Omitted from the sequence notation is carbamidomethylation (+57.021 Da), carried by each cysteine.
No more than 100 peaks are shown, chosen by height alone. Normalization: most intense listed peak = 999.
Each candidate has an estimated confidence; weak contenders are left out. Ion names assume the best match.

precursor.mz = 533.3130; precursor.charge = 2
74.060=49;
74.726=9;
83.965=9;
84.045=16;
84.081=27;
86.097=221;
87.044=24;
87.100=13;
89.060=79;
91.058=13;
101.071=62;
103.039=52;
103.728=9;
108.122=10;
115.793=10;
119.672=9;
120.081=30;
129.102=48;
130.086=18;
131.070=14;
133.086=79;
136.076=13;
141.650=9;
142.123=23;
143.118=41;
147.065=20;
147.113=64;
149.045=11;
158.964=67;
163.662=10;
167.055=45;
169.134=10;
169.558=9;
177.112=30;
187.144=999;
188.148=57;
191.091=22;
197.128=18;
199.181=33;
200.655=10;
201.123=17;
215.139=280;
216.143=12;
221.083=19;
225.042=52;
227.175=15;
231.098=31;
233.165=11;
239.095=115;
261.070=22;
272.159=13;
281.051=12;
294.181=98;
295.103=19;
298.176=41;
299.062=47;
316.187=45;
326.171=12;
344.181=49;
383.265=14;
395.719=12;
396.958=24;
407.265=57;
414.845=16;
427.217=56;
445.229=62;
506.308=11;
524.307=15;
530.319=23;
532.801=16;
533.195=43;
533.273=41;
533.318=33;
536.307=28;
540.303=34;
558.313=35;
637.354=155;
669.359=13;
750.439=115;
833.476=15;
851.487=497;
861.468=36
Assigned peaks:
mz,ion
147.113,y1+ +K
294.181,y2+ +F
407.265,y3+ +L
536.307,y4+ +E
637.354,y5+ +T
750.439,y6+ +L
851.487,y7+ +T
215.139,b2+ +TL
316.187,b3+ +T
530.319,b5+ +LT
129.102,y1-H2O+
130.086,y1-NH3+
833.476,y7-H2O+
197.128,b2-H2O+
298.176,b3-H2O+
74.060,a1+
187.144,a2+
524.307,precursor-H2O++
231.098,int TE
326.171,int LTE-H2O
344.181,int LTE
445.229,int TLTE
84.045,E-H2O immonium
84.081,K-NH3 immonium
86.097,L/I immonium
120.081,F immonium
87.100,L/I immonium isotope
188.148,a2+ isotope
216.143,b2+ isotope
Top hit: TLTLTELFK
Reliability: 0.99
PTMs: none | Formula: C50H84N10O15 | Mass error: -0.3 ppm | Bond coverage: 7 of 8 | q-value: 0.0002 | Species: Candidatus Nitrosocaldus | Residues the ladder does not order: T1-L2

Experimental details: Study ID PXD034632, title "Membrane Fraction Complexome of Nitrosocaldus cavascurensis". Sample species: Candidatus Nitrosocaldus cavascurensis. Recorded for this sample: material: cell membrane fraction; medium: freshwater medium with 1 mM ammonium chloride and 1 mM pyruvate; setting: bioreactor batch culture at 68 °C, pH 7.0; extract: n-dodecyl-beta-D-maltoside solubilized membrane proteins, blue-native PAGE gel bands. Digestion was done with trypsin. For these measurements the instrument was Q Exactive HF. The software merged each recognised isotope cluster into one peak at charge 1.